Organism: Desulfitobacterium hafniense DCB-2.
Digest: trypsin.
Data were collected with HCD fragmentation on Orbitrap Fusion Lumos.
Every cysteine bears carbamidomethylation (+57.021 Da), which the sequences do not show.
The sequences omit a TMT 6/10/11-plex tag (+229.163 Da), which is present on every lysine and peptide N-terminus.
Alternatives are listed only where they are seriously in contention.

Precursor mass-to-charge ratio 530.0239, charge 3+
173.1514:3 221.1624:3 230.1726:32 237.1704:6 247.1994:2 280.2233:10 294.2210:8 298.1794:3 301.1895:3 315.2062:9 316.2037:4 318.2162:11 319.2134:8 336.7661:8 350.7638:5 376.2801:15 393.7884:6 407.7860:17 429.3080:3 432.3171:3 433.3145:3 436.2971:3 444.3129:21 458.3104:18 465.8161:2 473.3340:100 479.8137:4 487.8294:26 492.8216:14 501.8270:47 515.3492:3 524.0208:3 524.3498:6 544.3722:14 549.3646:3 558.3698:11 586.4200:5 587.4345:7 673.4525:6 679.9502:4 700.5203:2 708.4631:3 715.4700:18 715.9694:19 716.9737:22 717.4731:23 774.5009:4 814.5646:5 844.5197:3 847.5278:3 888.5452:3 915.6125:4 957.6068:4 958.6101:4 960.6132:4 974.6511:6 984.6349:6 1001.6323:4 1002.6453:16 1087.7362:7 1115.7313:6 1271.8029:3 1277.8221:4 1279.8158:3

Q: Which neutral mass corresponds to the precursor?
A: It comes to 1587.050 Da, via (m/z − 1.00728) × 3.

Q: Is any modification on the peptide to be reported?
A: No, none to report.

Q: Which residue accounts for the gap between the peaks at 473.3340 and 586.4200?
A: The peaks are 113.0860 apart, matching leucine or isoleucine (L/I) with residue mass 113.0841.

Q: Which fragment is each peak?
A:
230.1726  whole tag
237.1704  y(2)(2+)
294.2210  b(1)(2+)
298.1794  internal-SIP
350.7638  b(2)(2+)
376.2801  y(1)
407.7860  b(3)(2+)
458.3104  b(4)(2+)
473.3340  y(2)
492.8216  b(5)-18(2+)
501.8270  b(5)(2+)
524.0208  parent-18(3+)
524.3498  parent-17(3+)
549.3646  b(6)-18(2+)
558.3698  b(6)(2+)
586.4200  y(3)
587.4345  b(1)
673.4525  y(4)
700.5203  b(2)
774.5009  y(5)
814.5646  b(3)
888.5452  y(6)
915.6125  b(4)
974.6511  a(5)
984.6349  b(5)-18
1001.6323  y(7)
1002.6453  b(5)
1087.7362  a(6)
1115.7313  b(6)

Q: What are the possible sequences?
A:
1) KLNTSIPK, near certain, 99%

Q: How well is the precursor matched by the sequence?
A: The expected m/z is 530.0182, making the error +10.7 ppm.

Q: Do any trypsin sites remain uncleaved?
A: Missed after K1; count 1.

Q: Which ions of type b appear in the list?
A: b1, b2, b3, b4, b5 and b6.

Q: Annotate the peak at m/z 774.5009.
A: Peak at m/z 774.5009, assigned y(5): the last 5 residues (TSIPK), charge 1+.